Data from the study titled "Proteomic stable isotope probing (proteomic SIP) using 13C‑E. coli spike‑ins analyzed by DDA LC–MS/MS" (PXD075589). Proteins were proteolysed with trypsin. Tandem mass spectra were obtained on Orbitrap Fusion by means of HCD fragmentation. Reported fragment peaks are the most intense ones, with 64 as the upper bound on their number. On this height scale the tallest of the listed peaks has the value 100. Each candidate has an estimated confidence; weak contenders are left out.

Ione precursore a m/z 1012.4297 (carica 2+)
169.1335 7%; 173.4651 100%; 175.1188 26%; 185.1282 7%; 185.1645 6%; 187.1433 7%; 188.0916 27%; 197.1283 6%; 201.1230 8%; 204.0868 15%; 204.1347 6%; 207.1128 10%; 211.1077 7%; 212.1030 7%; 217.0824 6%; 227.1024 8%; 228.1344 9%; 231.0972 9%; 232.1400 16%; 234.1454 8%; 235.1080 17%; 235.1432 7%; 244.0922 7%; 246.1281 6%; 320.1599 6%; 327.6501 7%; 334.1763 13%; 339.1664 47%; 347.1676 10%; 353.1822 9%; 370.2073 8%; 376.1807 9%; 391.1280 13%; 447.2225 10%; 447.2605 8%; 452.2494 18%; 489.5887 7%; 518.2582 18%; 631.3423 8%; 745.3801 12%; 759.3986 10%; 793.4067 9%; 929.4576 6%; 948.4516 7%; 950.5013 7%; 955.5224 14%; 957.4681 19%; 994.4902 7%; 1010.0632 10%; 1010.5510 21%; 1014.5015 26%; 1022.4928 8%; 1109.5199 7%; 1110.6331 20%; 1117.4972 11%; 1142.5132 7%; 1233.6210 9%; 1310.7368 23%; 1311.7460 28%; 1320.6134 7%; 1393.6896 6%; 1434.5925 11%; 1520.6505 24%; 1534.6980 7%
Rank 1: TEC(+57.02)ISGC(+57.02)VC(+57.02)PDGLLDDGR 99%
Modifications: carbamidomethylation on C3, carbamidomethylation on C7 and carbamidomethylation on C9 | Elemental formula: C79H130N24O32S3 | Mass error: +0.2 ppm | Bond coverage: 9 of 17 | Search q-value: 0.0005 | Specificity: one end was not made by the enzyme | Order not shown by the fragments: T1-E2, S5-V8, P10-D11, G12-D15
Annotation: 175.12 (y1) | 232.14 (y2) | 347.17 (y3) | 745.38 (y7) | 957.47 (y9) | 1117.50 (y10) | 1520.65 (y14) | 231.10 (b2) | 391.13 (b3)